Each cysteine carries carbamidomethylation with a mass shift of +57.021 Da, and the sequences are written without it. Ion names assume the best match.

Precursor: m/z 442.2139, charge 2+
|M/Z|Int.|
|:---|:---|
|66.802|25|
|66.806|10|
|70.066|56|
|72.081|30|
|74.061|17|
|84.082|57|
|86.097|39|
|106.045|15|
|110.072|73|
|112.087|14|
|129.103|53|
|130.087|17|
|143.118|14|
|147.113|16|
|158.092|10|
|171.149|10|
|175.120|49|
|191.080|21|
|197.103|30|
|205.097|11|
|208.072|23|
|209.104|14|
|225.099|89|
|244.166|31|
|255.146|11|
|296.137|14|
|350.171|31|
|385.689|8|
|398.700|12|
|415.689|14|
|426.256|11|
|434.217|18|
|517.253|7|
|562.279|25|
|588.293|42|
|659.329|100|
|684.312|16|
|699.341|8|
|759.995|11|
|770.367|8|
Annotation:
m/z 175.120: y1 +R
m/z 517.253: y5
m/z 588.293: y6 +A
m/z 659.329: y7 +A
m/z 398.700: y8++ +H
m/z 225.099: b2 +SH
m/z 296.137: b3 +A
m/z 158.092: y1-NH3
m/z 255.146: y2-NH3
m/z 197.103: a2
m/z 209.104: internal HA
m/z 70.066: Imm-P
m/z 110.072: Imm-H
m/z 112.087: Imm-R-NH3
Possible identities: {"SHAAGMGPR": "99%"}
Molecular formula: C35H58N14O11S
Share of listed intensity explained: 49%
Protein: Histidine ammonia-lyase (hutH, A0ABY3YZB4)
Protein's organism: Streptomyces rimosus

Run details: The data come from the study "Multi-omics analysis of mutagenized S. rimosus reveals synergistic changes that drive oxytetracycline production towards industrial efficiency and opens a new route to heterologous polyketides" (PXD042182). The sample comes from Streptomyces rimosus subsp. rimosus. Digestion was done with trypsin. MS instrument: Q Exactive HF. Processing: isotope clusters collapsed and converted to charge 1; other peaks left as measured.